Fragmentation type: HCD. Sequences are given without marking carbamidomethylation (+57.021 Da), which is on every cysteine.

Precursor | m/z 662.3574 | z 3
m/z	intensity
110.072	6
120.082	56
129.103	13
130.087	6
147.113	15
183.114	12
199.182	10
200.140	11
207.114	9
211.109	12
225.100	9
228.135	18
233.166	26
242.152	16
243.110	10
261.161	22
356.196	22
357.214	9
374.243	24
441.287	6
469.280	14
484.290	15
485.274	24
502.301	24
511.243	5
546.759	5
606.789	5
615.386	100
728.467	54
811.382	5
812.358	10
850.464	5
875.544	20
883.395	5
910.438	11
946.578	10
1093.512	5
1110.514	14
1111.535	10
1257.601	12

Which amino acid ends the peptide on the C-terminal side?
The residue is lysine (K).

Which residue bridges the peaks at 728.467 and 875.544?
The residue matching the gap of 147.077 is phenylalanine (F), residue mass 147.068.

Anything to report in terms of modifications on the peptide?
None to report.

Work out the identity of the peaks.
615.386: y5
120.082: imm(F)
728.467: y6
233.166: internal-FI-CO
502.301: y4
485.274: y4-NH3
374.243: y3
261.161: internal-FI
356.196: internal-IQN
875.544: y7
228.135: b2
242.152: internal-IQ
147.113: y1
484.290: y4-H2O
469.280: internal-IIQN
1110.514: b11
129.103: y1-H2O
1257.601: b12
211.109: b2-NH3
200.140: a2
910.438: b9
946.578: y8
243.110: internal-QN
357.214: y3-NH3
225.100: internal-HS
110.072: imm(H)
130.087: y1-NH3
511.243: b10-H2O++
1093.512: b11-NH3
546.759: b11-H2O++
811.382: b8

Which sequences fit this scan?
LNTSNHSGVEAFIIQNIK
P(correct): 99%
Also possible: n/a

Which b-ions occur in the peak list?
b2, b8, b9, b11 and b12.

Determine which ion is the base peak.
m/z 615.386 corresponds to y5, i.e. the last 5 residues (IQNIK), charge 1+.